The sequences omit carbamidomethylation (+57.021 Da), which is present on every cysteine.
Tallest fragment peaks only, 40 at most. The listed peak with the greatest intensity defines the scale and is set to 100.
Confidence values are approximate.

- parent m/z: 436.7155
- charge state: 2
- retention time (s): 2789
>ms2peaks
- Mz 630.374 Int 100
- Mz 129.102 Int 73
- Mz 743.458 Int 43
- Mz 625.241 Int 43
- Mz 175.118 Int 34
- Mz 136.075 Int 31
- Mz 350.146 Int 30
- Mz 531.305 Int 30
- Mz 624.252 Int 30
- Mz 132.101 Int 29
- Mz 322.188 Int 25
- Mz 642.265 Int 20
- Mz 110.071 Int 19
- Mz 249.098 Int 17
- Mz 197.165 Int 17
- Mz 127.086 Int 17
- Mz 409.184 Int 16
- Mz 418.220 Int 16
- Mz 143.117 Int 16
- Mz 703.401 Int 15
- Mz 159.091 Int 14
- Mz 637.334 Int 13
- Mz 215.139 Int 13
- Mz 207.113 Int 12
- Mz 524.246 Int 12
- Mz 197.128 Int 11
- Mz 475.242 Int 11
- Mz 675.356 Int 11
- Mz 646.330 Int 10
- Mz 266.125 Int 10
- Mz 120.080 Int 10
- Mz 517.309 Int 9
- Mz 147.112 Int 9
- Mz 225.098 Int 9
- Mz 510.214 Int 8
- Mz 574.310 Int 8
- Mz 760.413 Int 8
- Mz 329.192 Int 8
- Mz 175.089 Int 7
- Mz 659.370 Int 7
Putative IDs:
- QHFNDVL (strong, 95%)
Explained intensity: 23%
Protein: Protein GOLM2 (GOLM2, Q6P4E1)
Taxon: Homo sapiens
Residues whose order the peaks leave open: Q1-H2, F3-D5
Identified fragments:
immonium H 110.071
immonium F 120.080
y1 132.101
b2-NH3 249.098
b2 266.125
b4-NH3 510.214
b5-H2O 624.252
b5-NH3 625.241
b5 642.265
Looks chimeric with: KIVLWGR [z=2] - y1 175.118, y3 418.220, y4 531.305, y5 630.374, y6 743.458

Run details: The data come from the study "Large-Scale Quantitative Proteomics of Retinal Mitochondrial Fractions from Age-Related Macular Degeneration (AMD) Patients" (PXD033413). The biological source of the sample is Homo sapiens. Experimental condition: material: retinal pigment epithelium, organelle-enriched fraction; clinical group: no AMD (Minnesota Grading System stage 1). The protease here was trypsin. The instrument used was Orbitrap Fusion Lumos.